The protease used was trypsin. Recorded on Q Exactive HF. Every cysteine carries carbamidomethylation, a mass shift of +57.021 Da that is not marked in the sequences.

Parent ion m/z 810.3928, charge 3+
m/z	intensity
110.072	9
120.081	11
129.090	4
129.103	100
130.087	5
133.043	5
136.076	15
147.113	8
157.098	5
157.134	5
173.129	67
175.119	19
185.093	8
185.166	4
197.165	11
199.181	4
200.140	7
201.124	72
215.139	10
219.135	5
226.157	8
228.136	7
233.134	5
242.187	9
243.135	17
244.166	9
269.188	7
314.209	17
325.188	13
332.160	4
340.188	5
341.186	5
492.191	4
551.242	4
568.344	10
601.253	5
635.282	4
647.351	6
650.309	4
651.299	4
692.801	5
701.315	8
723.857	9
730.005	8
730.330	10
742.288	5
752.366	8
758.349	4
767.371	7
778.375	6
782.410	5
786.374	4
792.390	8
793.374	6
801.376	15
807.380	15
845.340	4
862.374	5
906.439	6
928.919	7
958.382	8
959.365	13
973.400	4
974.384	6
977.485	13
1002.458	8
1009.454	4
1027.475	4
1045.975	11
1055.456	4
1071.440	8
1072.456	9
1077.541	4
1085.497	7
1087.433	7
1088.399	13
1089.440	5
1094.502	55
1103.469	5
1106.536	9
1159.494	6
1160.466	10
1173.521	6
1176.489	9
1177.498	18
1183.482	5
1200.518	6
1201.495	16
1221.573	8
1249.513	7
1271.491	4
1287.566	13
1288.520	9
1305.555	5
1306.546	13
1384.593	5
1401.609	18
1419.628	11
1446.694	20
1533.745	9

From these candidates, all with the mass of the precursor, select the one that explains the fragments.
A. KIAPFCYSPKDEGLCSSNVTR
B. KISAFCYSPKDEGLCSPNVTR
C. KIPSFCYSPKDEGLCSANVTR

It is C, KIPSFCYSPKDEGLCSANVTR. How many b and y ions does each candidate match? 3 for A, 3 for B and 15 for C.

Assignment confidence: high
Peak labels:
1094.502: y(19)^2+
1446.694: y(13)
175.119: y(1)
136.076: Imm-Y
807.380: y(7)
977.485: y(9)
120.081: Imm-F
1045.975: y(18)^2+
1533.745: y(14)
242.187: b(2)
723.857: y(13)^2+
1106.536: y(10)
1221.573: y(11)
730.005: y(19)^3+
1002.458: y(17)^2+
1085.497: y(19)-H2O^2+
767.371: y(14)^2+
928.919: y(16)^2+
647.351: y(6)
742.288: int PSFCYS
341.186: int PKD
133.043: Imm-C(cam)
492.191: int PSFC
332.160: int PSF